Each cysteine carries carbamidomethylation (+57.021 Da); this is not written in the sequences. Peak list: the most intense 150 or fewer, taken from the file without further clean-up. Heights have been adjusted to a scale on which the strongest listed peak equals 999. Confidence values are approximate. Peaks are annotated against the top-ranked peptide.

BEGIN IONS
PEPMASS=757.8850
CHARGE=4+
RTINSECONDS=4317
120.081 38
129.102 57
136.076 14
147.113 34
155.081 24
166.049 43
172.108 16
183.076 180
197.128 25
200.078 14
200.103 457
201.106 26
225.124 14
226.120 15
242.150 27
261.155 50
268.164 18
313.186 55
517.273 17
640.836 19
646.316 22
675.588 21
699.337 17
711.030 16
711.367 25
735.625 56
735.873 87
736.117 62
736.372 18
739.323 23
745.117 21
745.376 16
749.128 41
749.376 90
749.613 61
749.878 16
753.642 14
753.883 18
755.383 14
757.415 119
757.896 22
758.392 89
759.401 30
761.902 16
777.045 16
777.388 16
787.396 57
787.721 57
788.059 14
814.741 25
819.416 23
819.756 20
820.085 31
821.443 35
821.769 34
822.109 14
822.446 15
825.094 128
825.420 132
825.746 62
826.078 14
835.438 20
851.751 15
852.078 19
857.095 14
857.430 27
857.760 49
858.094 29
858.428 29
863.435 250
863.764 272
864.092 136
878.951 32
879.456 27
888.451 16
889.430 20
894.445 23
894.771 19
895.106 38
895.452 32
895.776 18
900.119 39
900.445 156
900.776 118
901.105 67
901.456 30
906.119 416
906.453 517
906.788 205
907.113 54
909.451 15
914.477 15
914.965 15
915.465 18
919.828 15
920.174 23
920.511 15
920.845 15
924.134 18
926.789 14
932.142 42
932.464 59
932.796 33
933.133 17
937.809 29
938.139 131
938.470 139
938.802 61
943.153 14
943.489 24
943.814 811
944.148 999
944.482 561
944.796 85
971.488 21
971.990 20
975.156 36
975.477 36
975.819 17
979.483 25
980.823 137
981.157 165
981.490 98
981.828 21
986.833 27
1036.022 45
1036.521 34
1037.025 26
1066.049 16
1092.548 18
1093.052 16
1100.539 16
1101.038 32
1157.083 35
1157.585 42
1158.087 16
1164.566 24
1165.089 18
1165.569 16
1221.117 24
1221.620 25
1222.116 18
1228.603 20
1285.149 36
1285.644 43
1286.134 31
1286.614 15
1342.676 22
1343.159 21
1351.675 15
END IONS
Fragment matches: 147.113: y(1)+ +K, 261.155: y(2)+ +N, 517.273: y(4)+ +QQ, 646.316: y(5)+ +E, 888.451: y(7)+ +EL, 640.836: y(10)++ +RVH, 761.902: y(12)++ +IE, 835.438: y(13)++ +F, 878.951: y(14)++ +S, 914.477: y(15)++ +A, 1066.049: y(17)++ +RF, 711.030: y(17)+++, 749.376: y(18)+++ +D, 787.396: y(19)+++ +N, 825.094: y(20)+++ +L, 863.435: y(21)+++ +D, 906.119: y(22)+++ +Q, 943.814: y(23)+++ +L, 200.103: b(2)+ +AQ, 313.186: b(3)+ +L, 129.102: y(1)-H2O+, 979.483: y(16)-NH3++, 1228.603: y(20)-NH3++, 183.076: b(2)-NH3+, 172.108: a(2)+, 242.150: internal-QL, 120.081: immonium F, 201.106: b(2)+ isotope, 711.367: y(17)+++ isotope, 863.764: y(21)+++ isotope, 864.092: y(21)+++ 2nd isotope, 879.456: y(14)++ isotope, 906.453: y(22)+++ isotope, 906.788: y(22)+++ 2nd isotope, 944.148: y(23)+++ isotope, 944.482: y(23)+++ 2nd isotope
Leading candidate: AQLQDLNDRFASFIERVHELEQQNK (firm, 99%)
Elemental formula: C131H206N40O43
Mass error: -1.8 ppm
Bond coverage: 17 of 24
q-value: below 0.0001
Order not shown by the fragments: A1-Q2, R9-F10, I14-E15, R16-H18, E19-L20

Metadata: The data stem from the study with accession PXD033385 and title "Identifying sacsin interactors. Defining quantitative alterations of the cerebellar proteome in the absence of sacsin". The study's record names Homo sapiens and Mus musculus. Recorded for this sample: strain: C57BL/6; material: cerebellum; genotype: Sacs knockout; extract: whole tissue lysate (8 M urea); method: Orbitrap Exploris 480. Peptides were generated by digestion with trypsin. Peptide fragmentation: HCD.